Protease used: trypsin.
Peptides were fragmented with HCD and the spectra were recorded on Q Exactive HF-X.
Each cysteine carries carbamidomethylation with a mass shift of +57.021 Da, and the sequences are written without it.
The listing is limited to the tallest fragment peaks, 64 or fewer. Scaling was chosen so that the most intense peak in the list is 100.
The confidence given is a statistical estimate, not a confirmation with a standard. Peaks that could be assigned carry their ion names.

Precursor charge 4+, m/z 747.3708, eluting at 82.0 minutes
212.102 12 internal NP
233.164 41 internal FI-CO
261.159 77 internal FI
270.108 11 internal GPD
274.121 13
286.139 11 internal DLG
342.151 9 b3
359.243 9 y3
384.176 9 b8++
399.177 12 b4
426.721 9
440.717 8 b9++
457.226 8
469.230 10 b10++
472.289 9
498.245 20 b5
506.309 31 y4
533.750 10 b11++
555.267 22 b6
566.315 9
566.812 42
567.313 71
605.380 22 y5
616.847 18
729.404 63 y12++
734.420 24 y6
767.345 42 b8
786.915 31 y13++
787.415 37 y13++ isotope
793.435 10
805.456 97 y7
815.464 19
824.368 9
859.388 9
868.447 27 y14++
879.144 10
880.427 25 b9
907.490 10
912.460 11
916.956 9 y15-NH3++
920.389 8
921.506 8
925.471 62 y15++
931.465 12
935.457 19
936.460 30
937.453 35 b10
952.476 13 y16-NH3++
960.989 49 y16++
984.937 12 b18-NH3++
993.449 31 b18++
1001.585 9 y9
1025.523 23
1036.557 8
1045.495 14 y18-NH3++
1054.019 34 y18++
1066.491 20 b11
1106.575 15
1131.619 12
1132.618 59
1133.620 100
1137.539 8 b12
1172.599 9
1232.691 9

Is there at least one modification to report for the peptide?
Modifications to report: none.

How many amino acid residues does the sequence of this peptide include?
Its length is 27 residues.

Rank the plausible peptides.
* GFHGVGPDLGEANYDWRNPVAEVFIAR (confidence 0.99)

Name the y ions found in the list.
y3, y4, y5, y6, y7, y9, y12, y13, y14, y15, y16 and y18.

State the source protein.
Spondin domain-containing protein (Esi_0057_0084, D7G4K4), residues 191 to 217; it is shared, with other genes numbering 1.